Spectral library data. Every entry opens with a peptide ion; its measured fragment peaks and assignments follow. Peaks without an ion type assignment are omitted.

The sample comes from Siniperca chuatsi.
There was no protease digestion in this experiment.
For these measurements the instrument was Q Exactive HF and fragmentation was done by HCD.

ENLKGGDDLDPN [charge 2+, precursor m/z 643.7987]
```
102.055 [5] "a1"
133.061 [6] "y1"
212.102 [2] "y2-H2O"
213.087 [17] "y2-NH3"
226.080 [2] "b2-H2O"
230.114 [100] "y2"
242.188 [4] "int. LK"
244.093 [8] "b2"
345.140 [6] "y3"
357.177 [4] "b3"
358.171 [2] "int. KGGD"
599.318 [2] "b6"
714.346 [2] "b7"
811.352 [3] "b8-H2O"
1039.469 [4] "b10-H2O"
1057.479 [10] "b10"
```
ID confidence: high

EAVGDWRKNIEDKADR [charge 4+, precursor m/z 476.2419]
```
102.055 [22] "a1"
173.092 [20] "a2"
175.119 [32] "y1"
183.076 [15] "b2-H2O"
201.087 [11] "b2"
272.125 [18] "int. VGD"
290.146 [7] "y2"
302.655 [16] "y5^2"
358.170 [7] "y6-H2O^2"
361.183 [28] "y3"
472.248 [14] "y4-NH3"
489.278 [21] "y4"
515.930 [9] "y12^3"
534.938 [100] "y13^3"
567.959 [23] "y14^3"
568.295 [27] "y14^3 M+1"
604.305 [24] "y5"
715.879 [12] "y11^2"
733.350 [15] "y6"
801.902 [10] "y13^2"
```
ID confidence: high